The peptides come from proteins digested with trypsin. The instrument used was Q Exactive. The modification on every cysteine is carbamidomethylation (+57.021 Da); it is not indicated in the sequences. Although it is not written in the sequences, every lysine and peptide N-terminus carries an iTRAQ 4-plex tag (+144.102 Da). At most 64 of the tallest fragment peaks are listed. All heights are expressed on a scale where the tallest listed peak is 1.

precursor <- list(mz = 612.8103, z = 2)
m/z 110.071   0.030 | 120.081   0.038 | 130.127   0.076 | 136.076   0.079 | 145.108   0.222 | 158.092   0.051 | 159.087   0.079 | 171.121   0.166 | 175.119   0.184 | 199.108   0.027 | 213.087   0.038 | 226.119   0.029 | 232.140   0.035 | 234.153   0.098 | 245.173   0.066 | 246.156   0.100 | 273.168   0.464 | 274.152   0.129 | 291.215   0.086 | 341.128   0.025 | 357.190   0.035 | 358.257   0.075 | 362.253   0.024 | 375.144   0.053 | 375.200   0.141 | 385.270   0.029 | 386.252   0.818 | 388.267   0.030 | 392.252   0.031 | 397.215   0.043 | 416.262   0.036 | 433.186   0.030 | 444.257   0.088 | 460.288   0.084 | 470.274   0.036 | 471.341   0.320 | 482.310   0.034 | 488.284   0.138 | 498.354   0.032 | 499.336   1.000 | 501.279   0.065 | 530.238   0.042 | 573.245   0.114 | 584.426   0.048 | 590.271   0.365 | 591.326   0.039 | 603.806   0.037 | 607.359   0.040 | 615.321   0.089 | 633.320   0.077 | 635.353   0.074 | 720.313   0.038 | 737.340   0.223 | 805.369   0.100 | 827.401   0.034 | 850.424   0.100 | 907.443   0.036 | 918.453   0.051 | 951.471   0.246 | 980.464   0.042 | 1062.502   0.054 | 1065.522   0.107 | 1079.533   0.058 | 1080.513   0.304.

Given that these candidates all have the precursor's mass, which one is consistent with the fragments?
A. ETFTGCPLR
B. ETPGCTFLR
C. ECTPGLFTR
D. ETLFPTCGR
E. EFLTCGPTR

The answer is D.

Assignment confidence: 99%
Interpreted peaks:
mz,ion
175.119,y1 +R
232.140,y2 +G
590.271,y5 +PTC
737.340,y6 +F
850.424,y7 +L
951.471,y8 +T
274.152,b1 +E
375.200,b2 +T
488.284,b3 +L
635.353,b4 +F
158.092,y1-NH3
375.144,y3-NH3
573.245,y5-NH3
720.313,y6-NH3
357.190,b2-H2O
470.274,b3-H2O
246.156,a1
460.288,a3
607.359,a4
603.806,p-H2O++
120.081,imm(F)
145.108,cleaved tag